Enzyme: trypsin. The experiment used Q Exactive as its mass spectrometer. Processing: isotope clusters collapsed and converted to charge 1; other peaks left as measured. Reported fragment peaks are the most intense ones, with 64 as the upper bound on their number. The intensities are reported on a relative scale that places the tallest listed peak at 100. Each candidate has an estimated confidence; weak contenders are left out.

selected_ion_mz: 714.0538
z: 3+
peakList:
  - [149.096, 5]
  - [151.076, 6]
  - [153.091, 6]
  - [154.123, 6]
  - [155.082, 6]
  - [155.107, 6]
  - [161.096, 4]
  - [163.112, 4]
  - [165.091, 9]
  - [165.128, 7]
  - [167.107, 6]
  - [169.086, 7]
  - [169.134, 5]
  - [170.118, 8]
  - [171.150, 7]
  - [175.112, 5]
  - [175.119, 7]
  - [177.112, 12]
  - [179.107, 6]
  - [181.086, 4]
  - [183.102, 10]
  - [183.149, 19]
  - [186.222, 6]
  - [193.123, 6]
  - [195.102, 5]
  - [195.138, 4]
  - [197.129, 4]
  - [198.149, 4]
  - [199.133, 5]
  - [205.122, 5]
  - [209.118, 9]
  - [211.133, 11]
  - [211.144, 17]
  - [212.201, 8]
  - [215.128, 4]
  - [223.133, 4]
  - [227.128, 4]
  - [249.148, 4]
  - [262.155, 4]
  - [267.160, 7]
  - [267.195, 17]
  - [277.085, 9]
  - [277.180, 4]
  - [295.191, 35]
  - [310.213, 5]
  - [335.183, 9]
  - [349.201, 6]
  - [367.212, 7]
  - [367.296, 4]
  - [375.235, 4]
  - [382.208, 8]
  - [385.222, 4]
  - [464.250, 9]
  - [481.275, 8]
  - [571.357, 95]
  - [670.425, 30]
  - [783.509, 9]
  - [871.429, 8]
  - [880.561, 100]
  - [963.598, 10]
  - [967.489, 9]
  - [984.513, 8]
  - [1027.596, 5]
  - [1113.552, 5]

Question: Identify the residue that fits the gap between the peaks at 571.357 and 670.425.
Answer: Difference 99.068, in line with valine (V) (residue mass 99.068).

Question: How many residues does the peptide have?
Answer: 19 residues.

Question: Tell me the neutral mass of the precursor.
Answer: Taking the proton mass 1.00728 off the m/z and then multiplying by 3 gives 2139.140 Da.

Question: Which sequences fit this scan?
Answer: GPLNVFENIEM[Oxidation]PLVPVLSR, probability 99%

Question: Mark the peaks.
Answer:
- y8, 880.561
- y5, 571.357
- y6, 670.425
- PL-CO internal, 183.149
- PL internal, 211.144
- y9-CH4SO, 963.598
- b5-NH3, 464.250
- y7, 783.509
- EM[Oxidation] internal, 277.085
- b9-NH3, 967.489
- b5, 481.275
- b8, 871.429
- b4, 382.208
- b9, 984.513
- y1, 175.119
- b2, 155.082
- y9, 1027.596
- b10, 1113.552
- PLV internal, 310.213
- VP-CO internal, 169.134
- VP internal, 197.129
- y3, 375.235

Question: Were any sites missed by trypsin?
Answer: Zero.

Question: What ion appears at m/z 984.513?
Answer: The peak at m/z 984.513 is the ion b9, which here means the first 9 residues (GPLNVFENI), charge 1+.

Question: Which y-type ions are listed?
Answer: y1, y3, y5, y6, y7, y8 and y9.